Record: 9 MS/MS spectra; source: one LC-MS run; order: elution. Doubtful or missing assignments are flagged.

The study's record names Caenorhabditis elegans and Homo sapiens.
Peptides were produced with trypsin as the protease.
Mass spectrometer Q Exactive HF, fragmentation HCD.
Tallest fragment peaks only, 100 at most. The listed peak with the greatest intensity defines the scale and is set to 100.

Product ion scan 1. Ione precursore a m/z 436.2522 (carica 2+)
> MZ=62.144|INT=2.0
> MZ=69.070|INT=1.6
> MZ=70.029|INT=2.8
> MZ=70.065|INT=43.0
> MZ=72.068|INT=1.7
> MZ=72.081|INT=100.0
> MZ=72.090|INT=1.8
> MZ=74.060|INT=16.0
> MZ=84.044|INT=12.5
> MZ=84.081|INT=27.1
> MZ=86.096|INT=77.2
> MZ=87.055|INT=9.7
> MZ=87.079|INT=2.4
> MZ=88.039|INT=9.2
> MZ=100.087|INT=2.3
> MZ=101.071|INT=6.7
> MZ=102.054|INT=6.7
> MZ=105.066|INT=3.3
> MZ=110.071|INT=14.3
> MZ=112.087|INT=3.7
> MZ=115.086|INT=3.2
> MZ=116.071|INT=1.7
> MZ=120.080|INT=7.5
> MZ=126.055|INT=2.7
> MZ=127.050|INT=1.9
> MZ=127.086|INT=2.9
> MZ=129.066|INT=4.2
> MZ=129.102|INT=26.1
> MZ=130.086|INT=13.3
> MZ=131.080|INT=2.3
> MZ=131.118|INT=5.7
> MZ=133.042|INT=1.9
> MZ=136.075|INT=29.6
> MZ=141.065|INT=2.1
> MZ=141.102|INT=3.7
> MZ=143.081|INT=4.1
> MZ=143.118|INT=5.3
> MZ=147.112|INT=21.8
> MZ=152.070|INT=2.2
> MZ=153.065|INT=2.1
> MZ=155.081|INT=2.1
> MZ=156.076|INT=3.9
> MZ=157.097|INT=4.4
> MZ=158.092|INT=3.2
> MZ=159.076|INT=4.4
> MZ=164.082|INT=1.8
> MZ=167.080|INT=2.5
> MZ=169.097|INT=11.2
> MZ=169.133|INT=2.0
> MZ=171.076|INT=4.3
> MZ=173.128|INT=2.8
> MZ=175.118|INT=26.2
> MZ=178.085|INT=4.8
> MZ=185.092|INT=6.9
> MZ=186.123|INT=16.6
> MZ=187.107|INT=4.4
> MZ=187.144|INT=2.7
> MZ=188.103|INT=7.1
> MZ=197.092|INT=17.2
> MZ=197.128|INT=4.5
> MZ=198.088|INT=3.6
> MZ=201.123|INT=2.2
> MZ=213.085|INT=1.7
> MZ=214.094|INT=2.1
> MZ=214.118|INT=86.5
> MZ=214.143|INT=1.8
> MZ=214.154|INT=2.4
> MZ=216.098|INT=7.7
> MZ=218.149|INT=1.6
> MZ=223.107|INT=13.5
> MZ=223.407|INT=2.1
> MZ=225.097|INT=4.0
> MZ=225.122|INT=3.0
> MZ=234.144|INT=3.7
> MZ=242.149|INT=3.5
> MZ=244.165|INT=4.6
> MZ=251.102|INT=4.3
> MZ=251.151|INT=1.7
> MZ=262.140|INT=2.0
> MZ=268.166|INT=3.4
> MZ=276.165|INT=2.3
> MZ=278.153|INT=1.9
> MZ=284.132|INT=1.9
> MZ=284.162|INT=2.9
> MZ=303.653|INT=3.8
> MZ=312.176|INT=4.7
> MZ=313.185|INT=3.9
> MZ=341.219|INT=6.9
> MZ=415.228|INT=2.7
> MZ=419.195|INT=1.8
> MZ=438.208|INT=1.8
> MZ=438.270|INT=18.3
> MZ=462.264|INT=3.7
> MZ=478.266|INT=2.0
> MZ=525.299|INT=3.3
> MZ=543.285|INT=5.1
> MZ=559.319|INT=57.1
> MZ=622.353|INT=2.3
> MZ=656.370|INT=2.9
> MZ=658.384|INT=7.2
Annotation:
  70.065 imm. P
  72.081 imm. V
  74.060 imm. T
  87.055 imm. N
  112.087 imm. R-NH3
  158.092 y(1)-NH3
  169.133 internal VP-CO
  175.118 y(1)
  186.123 a(2)
  197.092 b(2)-NH3
  197.128 internal VP
  214.118 b(2)
  276.165 y(2)
  313.185 b(3)
  462.264 y(3)
  559.319 y(4)
  658.384 y(5)
Suggested sequence: VNVPK(cm)TR (0.75)

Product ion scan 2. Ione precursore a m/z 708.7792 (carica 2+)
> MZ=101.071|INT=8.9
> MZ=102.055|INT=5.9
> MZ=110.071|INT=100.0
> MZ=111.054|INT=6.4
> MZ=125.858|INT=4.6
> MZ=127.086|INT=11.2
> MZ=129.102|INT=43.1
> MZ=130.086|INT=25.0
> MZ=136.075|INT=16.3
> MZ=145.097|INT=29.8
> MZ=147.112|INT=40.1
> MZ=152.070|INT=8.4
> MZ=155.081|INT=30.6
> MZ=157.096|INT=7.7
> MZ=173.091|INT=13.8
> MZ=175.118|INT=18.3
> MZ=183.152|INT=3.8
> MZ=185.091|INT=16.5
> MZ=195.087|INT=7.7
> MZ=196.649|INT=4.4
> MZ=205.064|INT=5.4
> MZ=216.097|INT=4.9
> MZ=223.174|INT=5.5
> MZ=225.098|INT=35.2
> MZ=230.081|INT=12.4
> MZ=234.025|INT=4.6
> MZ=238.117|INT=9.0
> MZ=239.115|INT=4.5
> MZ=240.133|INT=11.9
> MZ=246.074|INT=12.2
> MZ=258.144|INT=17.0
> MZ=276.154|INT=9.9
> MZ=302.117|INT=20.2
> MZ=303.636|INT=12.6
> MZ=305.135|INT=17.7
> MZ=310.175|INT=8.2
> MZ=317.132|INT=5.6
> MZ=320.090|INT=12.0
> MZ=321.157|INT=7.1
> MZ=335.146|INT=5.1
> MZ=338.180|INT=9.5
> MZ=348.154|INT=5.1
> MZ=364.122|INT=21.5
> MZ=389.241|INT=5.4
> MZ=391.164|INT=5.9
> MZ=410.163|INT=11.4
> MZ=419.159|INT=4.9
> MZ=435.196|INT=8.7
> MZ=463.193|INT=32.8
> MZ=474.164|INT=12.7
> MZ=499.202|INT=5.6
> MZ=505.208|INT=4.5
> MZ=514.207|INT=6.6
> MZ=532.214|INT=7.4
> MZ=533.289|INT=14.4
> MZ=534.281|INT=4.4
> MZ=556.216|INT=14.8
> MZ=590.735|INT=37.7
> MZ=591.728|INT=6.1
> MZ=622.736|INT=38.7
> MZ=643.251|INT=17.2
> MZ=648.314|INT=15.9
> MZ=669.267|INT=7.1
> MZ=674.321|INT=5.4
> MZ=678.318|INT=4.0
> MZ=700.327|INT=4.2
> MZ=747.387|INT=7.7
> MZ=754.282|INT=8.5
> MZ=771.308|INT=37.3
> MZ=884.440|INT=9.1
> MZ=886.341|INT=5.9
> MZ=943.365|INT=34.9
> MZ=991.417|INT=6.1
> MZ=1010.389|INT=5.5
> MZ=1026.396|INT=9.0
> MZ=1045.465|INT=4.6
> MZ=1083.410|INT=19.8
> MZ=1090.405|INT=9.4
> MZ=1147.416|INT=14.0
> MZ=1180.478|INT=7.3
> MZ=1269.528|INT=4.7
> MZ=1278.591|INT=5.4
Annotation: no ion series assigned
Suggested sequence: none found

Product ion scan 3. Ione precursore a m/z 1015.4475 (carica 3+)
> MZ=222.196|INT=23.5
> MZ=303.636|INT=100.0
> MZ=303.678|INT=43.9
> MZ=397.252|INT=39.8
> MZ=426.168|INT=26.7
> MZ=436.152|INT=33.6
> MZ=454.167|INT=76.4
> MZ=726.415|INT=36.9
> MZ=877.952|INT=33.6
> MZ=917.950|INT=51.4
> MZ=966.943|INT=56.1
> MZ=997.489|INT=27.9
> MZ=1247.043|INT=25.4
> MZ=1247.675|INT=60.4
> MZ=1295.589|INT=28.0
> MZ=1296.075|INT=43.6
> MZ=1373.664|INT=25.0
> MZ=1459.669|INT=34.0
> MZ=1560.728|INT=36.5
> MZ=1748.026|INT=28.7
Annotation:
  397.252 y(3)
  426.168 a(4)
  436.152 b(4)-H2O
  454.167 b(4)
  726.415 y(6)
  1247.043 y(23)++
  1295.589 y(24)++
  1459.669 y(13)
  1560.728 y(14)
Suggested sequence: NDSHPSSDKEEGEATSDSESEVSEIHIK as its M+1 isotope (0.60)

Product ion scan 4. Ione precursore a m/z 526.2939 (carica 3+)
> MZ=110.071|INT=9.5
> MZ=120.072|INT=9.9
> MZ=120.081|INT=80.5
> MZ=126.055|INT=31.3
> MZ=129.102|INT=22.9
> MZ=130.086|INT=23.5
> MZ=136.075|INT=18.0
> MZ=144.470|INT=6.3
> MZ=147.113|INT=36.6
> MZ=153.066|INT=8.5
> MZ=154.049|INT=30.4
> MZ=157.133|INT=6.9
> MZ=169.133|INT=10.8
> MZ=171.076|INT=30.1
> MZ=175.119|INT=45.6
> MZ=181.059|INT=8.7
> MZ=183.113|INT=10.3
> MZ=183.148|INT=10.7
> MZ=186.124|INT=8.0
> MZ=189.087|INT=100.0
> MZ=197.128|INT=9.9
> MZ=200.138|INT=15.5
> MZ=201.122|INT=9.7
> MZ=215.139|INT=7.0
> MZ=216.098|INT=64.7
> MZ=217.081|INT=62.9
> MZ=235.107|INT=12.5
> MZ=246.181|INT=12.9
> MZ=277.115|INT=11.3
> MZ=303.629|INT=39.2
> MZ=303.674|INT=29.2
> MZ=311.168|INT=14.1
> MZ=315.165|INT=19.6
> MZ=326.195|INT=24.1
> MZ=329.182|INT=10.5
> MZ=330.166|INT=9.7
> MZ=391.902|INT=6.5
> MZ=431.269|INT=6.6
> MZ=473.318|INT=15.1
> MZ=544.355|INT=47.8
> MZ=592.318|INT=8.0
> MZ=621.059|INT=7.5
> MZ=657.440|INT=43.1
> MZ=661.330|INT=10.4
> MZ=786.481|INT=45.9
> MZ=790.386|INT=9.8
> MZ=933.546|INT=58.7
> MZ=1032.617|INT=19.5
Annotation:
  120.081 imm. F
  175.119 y(1)
  183.113 internal IS-H2O
  189.087 a(2)
  201.122 internal IS
  216.098 internal SQ
  217.081 b(2)
  315.165 internal SQV
  329.182 internal ISQ
  330.166 b(3)
  473.318 y(3)
  544.355 y(4)
  657.440 y(5)
  786.481 y(6)
  933.546 y(7)
  1032.617 y(8)
Suggested sequence: SEISQVFEIALK(cam)R (0.75)

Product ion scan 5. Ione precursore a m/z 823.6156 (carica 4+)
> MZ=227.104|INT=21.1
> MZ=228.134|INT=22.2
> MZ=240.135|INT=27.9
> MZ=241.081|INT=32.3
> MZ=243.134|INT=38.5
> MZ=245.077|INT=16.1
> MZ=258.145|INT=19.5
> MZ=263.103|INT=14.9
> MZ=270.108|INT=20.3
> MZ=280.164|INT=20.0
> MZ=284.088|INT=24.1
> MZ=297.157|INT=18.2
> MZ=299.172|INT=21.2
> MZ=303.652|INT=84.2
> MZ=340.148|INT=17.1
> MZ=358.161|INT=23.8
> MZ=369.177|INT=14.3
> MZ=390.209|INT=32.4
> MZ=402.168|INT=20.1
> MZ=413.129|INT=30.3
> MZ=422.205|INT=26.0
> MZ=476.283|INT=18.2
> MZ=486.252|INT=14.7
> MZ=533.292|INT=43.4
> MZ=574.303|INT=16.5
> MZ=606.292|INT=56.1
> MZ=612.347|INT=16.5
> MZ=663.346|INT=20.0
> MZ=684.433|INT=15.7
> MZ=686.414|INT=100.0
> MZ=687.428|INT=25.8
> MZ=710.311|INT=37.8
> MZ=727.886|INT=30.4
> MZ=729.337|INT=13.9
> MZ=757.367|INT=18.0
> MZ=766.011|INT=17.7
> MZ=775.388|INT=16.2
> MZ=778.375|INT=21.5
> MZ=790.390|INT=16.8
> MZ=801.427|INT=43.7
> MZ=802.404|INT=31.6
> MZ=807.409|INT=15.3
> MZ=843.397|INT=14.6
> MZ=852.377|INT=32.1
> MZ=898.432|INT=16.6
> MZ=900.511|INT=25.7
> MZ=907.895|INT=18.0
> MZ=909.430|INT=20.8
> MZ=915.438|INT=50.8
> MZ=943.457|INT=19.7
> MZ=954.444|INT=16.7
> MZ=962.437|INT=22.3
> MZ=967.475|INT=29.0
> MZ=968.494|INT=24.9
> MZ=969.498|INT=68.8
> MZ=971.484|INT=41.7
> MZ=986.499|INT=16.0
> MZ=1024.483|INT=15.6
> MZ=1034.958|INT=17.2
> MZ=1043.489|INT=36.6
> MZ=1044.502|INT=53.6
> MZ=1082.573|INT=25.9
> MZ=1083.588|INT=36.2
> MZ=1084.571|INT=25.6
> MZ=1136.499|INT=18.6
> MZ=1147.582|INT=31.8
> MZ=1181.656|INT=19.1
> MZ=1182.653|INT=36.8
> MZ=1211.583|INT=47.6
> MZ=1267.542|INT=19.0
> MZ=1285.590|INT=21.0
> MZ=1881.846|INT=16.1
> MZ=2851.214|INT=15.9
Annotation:
  240.135 b(3)-H2O
  258.145 b(3)
  297.157 internal PAQ
  340.148 internal DLE-H2O
  358.161 internal DLE
  422.205 y(3)
  606.292 y(10)++
  663.346 y(5)
  778.375 y(6)
  852.377 y(14)++
  898.432 b(9)-NH3
  907.895 y(15)-H2O++
  915.438 y(7)
  1043.489 y(8)
  1044.502 b(10)
  1147.582 y(10)-CH4SO
  1211.583 y(10)
  1881.846 y(16)-CH4SO
  2851.214 b(26)-H2O
Suggested sequence: VTGNEMLGLEEGDLEDDFDPAQHDQLM(ox)QK as its M+1 isotope (0.90)
Modifications: oxidation on M27
Elemental formula: C137H212N36O54S2
Share of listed intensity explained: 28%
Source protein: Protein KRI1 homolog (KRI1, Q8N9T8)
Residues: 371-399

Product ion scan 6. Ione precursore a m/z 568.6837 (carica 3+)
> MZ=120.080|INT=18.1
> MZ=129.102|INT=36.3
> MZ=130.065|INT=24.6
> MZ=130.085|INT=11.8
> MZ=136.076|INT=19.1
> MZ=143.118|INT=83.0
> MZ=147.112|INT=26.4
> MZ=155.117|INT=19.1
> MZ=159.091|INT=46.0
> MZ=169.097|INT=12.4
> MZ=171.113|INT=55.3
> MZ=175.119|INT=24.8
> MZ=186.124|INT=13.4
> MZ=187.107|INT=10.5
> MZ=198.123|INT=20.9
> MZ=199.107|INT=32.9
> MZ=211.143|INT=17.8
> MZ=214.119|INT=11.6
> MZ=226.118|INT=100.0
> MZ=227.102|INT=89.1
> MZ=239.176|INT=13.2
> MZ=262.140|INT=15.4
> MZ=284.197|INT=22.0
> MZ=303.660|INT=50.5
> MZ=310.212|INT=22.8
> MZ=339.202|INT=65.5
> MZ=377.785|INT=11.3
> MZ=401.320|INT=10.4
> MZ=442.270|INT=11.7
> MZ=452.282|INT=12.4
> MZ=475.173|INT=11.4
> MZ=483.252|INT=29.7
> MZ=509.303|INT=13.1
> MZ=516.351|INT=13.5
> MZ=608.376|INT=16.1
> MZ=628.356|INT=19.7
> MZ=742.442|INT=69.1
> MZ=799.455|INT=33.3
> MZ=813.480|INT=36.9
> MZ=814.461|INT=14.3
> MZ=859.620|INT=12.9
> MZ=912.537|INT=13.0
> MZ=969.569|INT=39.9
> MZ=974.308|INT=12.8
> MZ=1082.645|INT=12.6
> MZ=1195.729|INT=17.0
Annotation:
  129.102 y(1)-H2O
  130.085 y(1)-NH3
  143.118 a(2)
  147.112 y(1)
  171.113 b(2)
  284.197 b(3)
  339.202 internal IPQ
  452.282 internal LIPQ
  483.252 internal APEK(cam)
  509.303 b(5)
  516.351 y(4)
  608.376 internal PQLIGV
  628.356 y(5)-NH3
  742.442 y(6)
  813.480 y(7)
  912.537 y(8)
  969.569 y(9)
  1082.645 y(10)
  1195.729 y(11)
Suggested sequence: GLIPQLIGVAPEK(cam)AIK (0.35) / GLLPQLLGVAPEK(cam)AIK (0.35)

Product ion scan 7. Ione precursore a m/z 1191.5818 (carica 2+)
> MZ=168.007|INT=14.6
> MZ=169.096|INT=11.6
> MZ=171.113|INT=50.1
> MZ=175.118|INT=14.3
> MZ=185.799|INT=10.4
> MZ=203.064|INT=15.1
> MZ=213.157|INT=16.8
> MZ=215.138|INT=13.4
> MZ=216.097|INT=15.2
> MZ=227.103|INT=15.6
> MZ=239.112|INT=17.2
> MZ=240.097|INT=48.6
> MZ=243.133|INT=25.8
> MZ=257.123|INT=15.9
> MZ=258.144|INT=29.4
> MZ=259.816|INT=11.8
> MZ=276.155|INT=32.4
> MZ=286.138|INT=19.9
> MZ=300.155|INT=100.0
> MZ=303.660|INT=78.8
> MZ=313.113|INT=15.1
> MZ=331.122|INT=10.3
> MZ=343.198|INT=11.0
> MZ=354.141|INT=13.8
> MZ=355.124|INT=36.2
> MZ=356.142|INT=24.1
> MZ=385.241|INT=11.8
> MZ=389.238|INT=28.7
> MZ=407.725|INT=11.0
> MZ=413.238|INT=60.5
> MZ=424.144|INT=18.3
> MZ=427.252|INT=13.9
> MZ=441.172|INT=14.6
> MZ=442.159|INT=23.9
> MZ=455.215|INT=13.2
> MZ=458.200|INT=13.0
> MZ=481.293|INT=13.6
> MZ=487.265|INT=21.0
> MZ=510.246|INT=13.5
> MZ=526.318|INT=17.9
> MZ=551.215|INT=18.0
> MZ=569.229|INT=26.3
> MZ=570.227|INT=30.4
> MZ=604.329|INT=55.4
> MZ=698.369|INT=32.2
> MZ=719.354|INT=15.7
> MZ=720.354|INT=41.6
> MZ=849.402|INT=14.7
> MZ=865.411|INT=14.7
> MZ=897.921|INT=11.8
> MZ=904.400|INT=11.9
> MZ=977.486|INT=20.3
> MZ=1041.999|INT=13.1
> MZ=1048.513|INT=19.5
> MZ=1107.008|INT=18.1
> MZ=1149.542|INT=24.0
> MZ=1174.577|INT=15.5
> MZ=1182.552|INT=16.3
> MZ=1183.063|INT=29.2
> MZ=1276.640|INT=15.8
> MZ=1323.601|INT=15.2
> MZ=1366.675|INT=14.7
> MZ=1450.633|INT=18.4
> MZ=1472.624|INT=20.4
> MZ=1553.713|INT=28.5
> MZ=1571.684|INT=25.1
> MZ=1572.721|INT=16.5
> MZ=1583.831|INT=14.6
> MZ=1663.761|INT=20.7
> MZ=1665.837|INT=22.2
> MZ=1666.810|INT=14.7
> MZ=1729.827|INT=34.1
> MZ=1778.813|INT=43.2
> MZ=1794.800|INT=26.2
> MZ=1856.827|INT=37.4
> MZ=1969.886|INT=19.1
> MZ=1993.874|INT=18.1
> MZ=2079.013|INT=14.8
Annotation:
  171.113 b(2)
  258.144 y(2)-H2O
  276.155 y(2)
  286.138 internal LGD
  300.155 b(3)
  313.113 internal DSQ-H2O
  331.122 internal DSQ
  385.241 a(4)
  389.238 y(3)
  413.238 b(4)
  526.318 b(5)
  604.329 y(5)
  698.369 b(7)
  719.354 y(6)
  1041.999 y(18)++
  1183.063 prec-NH3++
  1472.624 y(12)
  1571.684 y(13)
  1778.813 b(16)
  1856.827 y(16)
Suggested sequence: AVELLGDIVQNC(cam)SLEDSQIEK + a sodium ion in place of a proton (+21.982 Da) (site open) (0.90)
Source protein: Cytochrome b-c1 complex subunit 1, mitochondrial (UQCRC1, P31930)
Residues: 143-163

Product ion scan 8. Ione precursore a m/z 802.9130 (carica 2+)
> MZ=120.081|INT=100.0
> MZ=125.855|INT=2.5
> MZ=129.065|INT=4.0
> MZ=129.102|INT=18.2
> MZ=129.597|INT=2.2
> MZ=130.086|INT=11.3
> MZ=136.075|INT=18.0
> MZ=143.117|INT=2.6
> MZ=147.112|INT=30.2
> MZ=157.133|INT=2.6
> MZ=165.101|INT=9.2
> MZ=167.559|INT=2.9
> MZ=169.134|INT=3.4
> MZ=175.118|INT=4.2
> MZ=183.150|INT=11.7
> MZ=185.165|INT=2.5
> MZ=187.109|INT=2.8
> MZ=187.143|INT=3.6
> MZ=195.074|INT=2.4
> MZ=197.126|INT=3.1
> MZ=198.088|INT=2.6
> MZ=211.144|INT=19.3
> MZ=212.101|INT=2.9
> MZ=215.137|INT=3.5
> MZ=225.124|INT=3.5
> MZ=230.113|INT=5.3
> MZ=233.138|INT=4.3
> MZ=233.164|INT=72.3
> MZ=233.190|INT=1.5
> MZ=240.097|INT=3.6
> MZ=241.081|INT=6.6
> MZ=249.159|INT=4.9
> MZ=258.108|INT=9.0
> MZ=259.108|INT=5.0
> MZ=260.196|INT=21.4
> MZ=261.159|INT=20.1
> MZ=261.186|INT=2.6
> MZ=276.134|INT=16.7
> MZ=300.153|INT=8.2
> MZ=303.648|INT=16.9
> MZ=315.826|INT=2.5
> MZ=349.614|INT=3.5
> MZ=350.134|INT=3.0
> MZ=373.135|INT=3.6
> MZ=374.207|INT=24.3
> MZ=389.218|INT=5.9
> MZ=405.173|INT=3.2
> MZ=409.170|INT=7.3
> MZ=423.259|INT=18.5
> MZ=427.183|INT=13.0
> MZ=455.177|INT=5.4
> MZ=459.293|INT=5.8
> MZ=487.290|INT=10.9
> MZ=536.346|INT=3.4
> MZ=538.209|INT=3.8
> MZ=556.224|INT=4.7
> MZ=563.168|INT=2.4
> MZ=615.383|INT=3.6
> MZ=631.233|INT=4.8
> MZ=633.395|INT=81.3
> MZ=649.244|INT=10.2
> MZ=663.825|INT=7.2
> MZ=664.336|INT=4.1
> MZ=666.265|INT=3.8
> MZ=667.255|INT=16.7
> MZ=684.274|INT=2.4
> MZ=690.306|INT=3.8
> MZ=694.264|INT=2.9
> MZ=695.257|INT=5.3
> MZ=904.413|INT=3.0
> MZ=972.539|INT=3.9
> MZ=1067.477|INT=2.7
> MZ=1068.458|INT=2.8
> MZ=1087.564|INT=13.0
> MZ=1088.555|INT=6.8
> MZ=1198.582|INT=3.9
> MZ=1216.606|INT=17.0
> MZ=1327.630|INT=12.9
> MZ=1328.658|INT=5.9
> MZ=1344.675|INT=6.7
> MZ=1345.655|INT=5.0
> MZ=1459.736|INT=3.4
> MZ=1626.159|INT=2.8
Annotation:
  120.081 imm. F
  129.102 y(1)-H2O
  130.086 y(1)-NH3
  136.075 imm. Y
  147.112 y(1)
  183.150 internal IP-CO
  211.144 internal IP
  230.113 internal QE-CO
  233.164 a(2)
  240.097 internal QE-H2O
  258.108 internal QE
  260.196 y(2)
  261.159 b(2)
  276.134 internal FQ
  373.135 internal QED
  374.207 internal PLY
  389.218 b(3)
  405.173 internal FQE
  423.259 y(3)
  455.177 internal DD(-h2o)EI
  487.290 internal IPLY
  536.346 y(4)
  633.395 y(5)
  663.825 y(11)-H2O++
  972.539 y(8)
  1087.564 y(9)
  1216.606 y(10)
  1344.675 y(11)
Suggested sequence: LFQEDD(-h2o)EIPLYLK (0.60) / LFQED(-h2o)DEIPLYLK (0.15) / LFQEDDE(-h2o)IPLYLK (0.10)
Source protein: Cytochrome c oxidase subunit 7A2, mitochondrial (COX7A2, P14406)
Residues: 34-46

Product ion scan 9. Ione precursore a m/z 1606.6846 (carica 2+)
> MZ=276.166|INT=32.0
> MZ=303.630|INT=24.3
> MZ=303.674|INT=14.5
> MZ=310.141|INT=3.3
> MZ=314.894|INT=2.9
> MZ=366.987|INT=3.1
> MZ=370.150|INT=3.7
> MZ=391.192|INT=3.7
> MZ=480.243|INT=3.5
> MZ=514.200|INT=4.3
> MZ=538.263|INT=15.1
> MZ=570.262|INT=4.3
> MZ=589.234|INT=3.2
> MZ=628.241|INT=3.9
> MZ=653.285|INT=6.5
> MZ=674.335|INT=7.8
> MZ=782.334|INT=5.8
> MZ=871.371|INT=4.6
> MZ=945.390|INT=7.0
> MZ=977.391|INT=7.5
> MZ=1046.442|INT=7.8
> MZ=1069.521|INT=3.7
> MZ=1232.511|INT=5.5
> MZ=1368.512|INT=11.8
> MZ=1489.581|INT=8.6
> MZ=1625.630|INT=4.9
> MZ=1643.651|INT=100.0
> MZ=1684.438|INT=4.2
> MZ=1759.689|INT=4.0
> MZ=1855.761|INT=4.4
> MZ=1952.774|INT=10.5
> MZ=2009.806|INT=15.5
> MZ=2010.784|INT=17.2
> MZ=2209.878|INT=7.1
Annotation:
  276.166 y(2)
  310.141 internal PPD
  370.150 b(4)-H2O
  391.192 y(3)
  538.263 y(4)
  589.234 b(6)
  653.285 y(5)
  782.334 y(6)
  945.390 y(7)
  1046.442 y(8)
  1232.511 y(10)
  1489.581 y(12)
  1625.630 y(14)-H2O
  1643.651 y(14)
  1855.761 y(16)
  1952.774 y(17)
  2009.806 y(18)
Suggested sequence: GWSGNSWGGISLGPPDPGPC(cam)GETYEDFDTR as its M+1 isotope (0.90)
Modifications: carbamidomethylation on C20
Elemental formula: C140H195N37O49S
Share of listed intensity explained: 65%
Source protein: Small ribosomal subunit protein uS5m (MRPS5, P82675)
Residues: 192-221